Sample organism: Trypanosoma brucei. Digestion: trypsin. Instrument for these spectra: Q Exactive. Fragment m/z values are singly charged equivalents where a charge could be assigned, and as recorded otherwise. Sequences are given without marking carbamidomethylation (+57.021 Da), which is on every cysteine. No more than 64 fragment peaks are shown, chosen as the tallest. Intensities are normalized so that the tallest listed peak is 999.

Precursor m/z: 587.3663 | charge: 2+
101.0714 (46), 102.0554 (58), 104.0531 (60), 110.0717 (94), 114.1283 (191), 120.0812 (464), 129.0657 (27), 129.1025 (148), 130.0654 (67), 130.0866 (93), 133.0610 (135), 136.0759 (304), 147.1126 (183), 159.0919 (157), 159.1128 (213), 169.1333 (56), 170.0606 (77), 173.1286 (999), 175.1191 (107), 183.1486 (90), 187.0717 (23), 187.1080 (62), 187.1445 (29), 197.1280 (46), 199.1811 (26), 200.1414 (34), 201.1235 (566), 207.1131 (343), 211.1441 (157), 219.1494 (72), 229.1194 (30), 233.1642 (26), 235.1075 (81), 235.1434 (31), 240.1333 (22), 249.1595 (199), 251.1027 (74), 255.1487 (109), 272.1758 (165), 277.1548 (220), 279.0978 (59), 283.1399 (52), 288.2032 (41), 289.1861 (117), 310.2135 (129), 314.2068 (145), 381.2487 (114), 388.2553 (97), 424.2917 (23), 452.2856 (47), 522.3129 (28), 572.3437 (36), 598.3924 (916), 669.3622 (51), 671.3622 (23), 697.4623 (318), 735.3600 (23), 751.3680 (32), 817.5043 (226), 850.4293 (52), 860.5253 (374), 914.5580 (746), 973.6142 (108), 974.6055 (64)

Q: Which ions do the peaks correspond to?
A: 147.1126 -> y1 | 289.1861 -> y3 | 388.2553 -> y4 | 598.3924 -> y6 | 697.4623 -> y7 | 860.5253 -> y8 | 973.6142 -> y9 | 201.1235 -> b2 | 314.2068 -> b3 | 129.1025 -> y1-18 | 130.0866 -> y1-17 | 200.1414 -> y2-18 | 173.1286 -> a2 | 169.1333 -> int. VP-28 | 183.1486 -> int. PL-28 | 197.1280 -> int. VP | 211.1441 -> int. PL | 249.1595 -> int. IY-28 | 277.1548 -> int. IY | 310.2135 -> int. VPL | 381.2487 -> int. PLVA | 452.2856 -> int. PLVAA | 136.0759 -> Imm-Y

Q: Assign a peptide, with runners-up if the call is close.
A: SIIYVPLVAAK (prob. 99%)

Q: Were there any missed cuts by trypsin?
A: Missed cleavages: none.

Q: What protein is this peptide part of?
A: Chaperone protein DNAJ, putative (Tb09.211.1550, Q38E01), residues 64 to 74.

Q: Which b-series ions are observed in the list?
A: b2 and b3.